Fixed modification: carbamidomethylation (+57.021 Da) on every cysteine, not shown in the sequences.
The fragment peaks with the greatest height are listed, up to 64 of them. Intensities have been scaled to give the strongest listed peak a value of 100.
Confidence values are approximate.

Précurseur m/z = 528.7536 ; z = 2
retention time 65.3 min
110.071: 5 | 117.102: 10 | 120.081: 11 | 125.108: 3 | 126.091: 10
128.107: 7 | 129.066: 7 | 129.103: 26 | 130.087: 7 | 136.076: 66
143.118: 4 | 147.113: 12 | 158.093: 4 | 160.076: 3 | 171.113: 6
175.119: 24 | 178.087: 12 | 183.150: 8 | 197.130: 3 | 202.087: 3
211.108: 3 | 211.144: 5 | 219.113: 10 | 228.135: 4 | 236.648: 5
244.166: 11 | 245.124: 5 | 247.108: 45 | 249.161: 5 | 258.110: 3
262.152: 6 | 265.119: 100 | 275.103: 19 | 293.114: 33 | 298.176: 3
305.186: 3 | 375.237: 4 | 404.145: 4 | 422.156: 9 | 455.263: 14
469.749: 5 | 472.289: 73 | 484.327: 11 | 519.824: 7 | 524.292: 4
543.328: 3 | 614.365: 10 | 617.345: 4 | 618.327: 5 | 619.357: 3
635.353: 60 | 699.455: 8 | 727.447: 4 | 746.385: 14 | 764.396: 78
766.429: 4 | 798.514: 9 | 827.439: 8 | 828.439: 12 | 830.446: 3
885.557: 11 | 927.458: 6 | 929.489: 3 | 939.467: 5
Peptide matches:
  (ac)-SYEYPLSR (strong)
Molecular formula: C48H69N11O16; Calculated mass: 1055.4924 Da; Intensity explained: 63%; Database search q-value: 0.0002; Residues whose order the peaks leave open: none
Matched peaks:
ion	m/z
immonium Y	136.076
y1-NH3	158.093
y1	175.119
internal-PL-CO	183.150
internal-PL	211.144
y4-NH3++	228.135
y4++	236.648
y2-NH3	245.124
y2	262.152
a2	265.119
b2-H2O	275.103
b2	293.114
internal-PLS	298.176
y3	375.237
b3-H2O	404.145
b3	422.156
y4-NH3	455.263
y4	472.289
y5-H2O	617.345
y5-NH3	618.327
y5	635.353
y6-H2O	746.385
y6	764.396
y7	927.458

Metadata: The sample was obtained from Bombyx mori. Sample details: material: whole animal; time: pupa, day 3 post-pupation; stage: pupa. The proteins underwent trypsin digestion. Fragment spectra were generated by HCD and measured on Orbitrap Exploris 480.